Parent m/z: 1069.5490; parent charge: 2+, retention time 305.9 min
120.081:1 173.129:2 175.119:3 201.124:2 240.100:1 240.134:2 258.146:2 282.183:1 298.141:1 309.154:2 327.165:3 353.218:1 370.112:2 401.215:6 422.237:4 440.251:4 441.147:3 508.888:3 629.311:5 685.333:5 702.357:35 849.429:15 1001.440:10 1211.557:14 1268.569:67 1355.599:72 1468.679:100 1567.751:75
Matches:
* SLIGSIVLSGGSSMFPGFPER (prob. 90%)
Mods: none
Precursor mass error: -2.0 ppm
Backbone bonds with an ion: 10 of 20
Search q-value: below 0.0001
Organism: Toxoplasma gondii
Measured neutral mass: 2137.083 Da
Residues whose order the peaks leave open: S1-L2, I3-I6, G11-M14, P16-F18, P19-E20
Identified fragments: Imm-F (120.081); a_2 (173.129); y_1 (175.119); b_2 (201.124); int IGS-H2O (240.134); int IGS (258.146); b_4-H2O (353.218); y_3 (401.215); b_5-H2O (440.251); y_6-NH3 (685.333); y_6 (702.357); y_7 (849.429); y_11 (1211.557); y_12 (1268.569); y_13 (1355.599); y_14 (1468.679); y_15 (1567.751)

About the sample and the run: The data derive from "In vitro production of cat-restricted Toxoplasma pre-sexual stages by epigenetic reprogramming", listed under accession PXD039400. The study covers Homo sapiens and Toxoplasma gondii RH. Recorded for this sample: strain: RH AP2XII-1 mAID / AP2XI-2 mAID; material: infected human foreskin fibroblast cells; genotype: AP2XII-1 and AP2XI-2 conditional double knockdown (auxin-inducible degron); treatment: indole-3-acetic acid (AP2 depletion); time: 48 h; medium: DMEM with 10% fetal bovine serum. The protease here was trypsin. The experiment used Q Exactive HF as its mass spectrometer.